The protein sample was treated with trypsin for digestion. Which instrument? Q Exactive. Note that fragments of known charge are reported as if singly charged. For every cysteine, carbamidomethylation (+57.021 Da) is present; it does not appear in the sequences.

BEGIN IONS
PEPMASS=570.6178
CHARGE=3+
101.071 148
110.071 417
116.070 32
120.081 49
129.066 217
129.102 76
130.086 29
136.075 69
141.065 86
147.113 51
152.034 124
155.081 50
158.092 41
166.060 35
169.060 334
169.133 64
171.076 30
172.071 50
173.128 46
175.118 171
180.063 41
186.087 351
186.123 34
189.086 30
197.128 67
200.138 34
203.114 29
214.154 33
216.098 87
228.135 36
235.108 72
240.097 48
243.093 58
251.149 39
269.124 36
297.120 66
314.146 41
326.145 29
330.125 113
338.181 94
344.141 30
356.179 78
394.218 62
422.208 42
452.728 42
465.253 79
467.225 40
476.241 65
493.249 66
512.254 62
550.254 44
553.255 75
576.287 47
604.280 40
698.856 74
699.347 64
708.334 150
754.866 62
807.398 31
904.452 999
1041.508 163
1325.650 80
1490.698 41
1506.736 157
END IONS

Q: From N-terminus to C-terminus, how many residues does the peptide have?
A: Its length is 16 residues.

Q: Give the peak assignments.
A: 175.118 is y1, 476.241 is y4, 708.334 is y6, 807.398 is y7, 904.452 is y8, 452.728 is y8++, 1041.508 is y9, 1325.650 is y12, 698.856 is y13++, 186.087 is b2, 314.146 is b3, 512.254 is y9-H2O++, 1506.736 is y14-H2O, 169.060 is b2-NH3, 297.120 is b3-NH3, 493.249 is b10-NH3++, 158.092 is a2, 129.066 is AG internal, 169.133 is PV-CO internal, 172.071 is GN internal, 197.128 is PV internal, 200.138 is NL-CO internal, 228.135 is NL internal, 251.149 is LH internal, 101.071 is imm Q, 110.071 is imm H

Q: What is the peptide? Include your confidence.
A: GQQAGNLHPVTMTAER, 99%